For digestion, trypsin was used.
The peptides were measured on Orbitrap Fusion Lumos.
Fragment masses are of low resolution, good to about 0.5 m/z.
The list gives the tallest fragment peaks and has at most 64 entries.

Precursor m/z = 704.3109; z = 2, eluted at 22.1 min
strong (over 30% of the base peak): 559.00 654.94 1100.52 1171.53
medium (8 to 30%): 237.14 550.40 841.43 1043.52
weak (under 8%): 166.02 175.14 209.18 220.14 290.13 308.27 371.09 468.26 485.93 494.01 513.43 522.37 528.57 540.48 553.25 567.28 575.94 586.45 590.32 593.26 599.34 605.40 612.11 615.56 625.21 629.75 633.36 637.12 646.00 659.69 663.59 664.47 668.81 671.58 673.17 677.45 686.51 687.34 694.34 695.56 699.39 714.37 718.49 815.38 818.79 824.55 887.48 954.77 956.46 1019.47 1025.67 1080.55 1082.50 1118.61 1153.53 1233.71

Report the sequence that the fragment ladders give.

For the precursor at m/z 704.3109 in charge state 2+, the neutral mass is 1406.607 Da.

y ions: C-terminus first, starting mass water plus a proton (19.018):
y1 175.14: +156.12 = R
y? 593.26: +418.12 = an unassigned stretch
y? 694.34: +101.08 = T
y? 841.43: +147.09 = F
y? 956.46: +115.03 = D
y? 1043.52: +87.06 = S
y? 1100.52: +57.00 = G
y? 1171.53: +71.01 = A
What is left from the last y ion to MH+: 236.08 = a gap that may be H + V (this step gives no order)

With a proton (1.007) as the starting point, the b ladder from the N-terminus reads:
b2 237.14: +236.13 = a gap that may be H + V (this step gives no order)
b3 308.27: +71.13 = A
b? 567.28: +259.01 = a gap that may be C(+57.02) + V, or K/Q + M (this step gives no order)
b? 714.37: +147.09 = F
b? 815.38: +101.01 = T
b? 1118.61: +303.23 = a gap that may be F + R, or M(+15.99) + R (this step gives no order)
b? 1233.71: +115.10 = D
Last b ion to whole peptide (MH+, less water): 155.89 = R

The steps fix [236.13 Da]AGSDFT[303.23 Da]DR, where a mass stands for residues that they leave open.

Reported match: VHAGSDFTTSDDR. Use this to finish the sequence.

236.13: VH, 236.127 by calculation
303.23: TSD, 303.107 by calculation
Calculated mass 1406.606 Da; observed 1406.607 Da.

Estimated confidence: 0.99
Fragment ions: 175.14 -> y1, 209.18 -> a2, 220.14 -> b2-NH3, 237.14 -> b2, 308.27 -> b3, 522.37 -> y9^2, 567.28 -> b6, 593.26 -> y5, 654.94 -> y12^2, 694.34 -> y6, 695.56 -> prec-H2O^2, 714.37 -> b7, 815.38 -> b8, 841.43 -> y7, 956.46 -> y8, 1043.52 -> y9, 1100.52 -> y10, 1118.61 -> b11, 1153.53 -> y11-H2O, 1171.53 -> y11, 1233.71 -> b12